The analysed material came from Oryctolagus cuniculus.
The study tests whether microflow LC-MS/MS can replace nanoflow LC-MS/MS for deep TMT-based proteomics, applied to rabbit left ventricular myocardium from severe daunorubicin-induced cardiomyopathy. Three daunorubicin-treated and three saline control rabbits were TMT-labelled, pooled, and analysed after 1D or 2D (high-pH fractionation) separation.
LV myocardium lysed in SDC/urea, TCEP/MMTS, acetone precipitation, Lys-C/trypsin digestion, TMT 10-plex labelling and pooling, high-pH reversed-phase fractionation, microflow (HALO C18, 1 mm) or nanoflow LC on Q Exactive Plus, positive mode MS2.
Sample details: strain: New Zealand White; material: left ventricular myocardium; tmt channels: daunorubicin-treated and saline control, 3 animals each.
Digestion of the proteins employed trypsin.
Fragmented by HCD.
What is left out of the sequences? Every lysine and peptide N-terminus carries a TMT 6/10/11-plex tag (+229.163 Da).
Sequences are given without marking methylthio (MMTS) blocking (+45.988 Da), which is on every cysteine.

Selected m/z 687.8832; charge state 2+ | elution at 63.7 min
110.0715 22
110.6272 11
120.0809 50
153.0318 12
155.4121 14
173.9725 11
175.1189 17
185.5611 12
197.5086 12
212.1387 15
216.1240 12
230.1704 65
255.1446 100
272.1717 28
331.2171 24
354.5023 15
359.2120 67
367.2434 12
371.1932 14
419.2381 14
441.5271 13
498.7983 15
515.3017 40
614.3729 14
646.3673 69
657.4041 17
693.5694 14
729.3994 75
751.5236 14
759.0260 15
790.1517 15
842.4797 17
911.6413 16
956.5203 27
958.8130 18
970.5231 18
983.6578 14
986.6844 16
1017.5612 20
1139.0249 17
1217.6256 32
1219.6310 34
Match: EVGVDINFPR - confident
Molecular formula: C59[13C]4H100N15[15N]O18
Mass error: +0.9 ppm
Bond coverage: 8 of 9
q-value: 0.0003
From protein: AHNAK nucleoprotein (A0A5F9CJ13)
Location: 925-934
Species: Oryctolagus cuniculus
Neutral mass: 1373.752 Da
Fragment matches:
- 175.1189: y1
- 272.1717: y2
- 419.2381: y3
- 646.3673: y5
- 359.2120: b1
- 515.3017: b3
- 614.3729: b4
- 729.3994: b5
- 842.4797: b6
- 956.5203: b7
- 255.1446: y2-NH3
- 331.2171: a1
- 371.1932: VGVD internal
- 120.0809: F immonium
- 230.1704: intact tag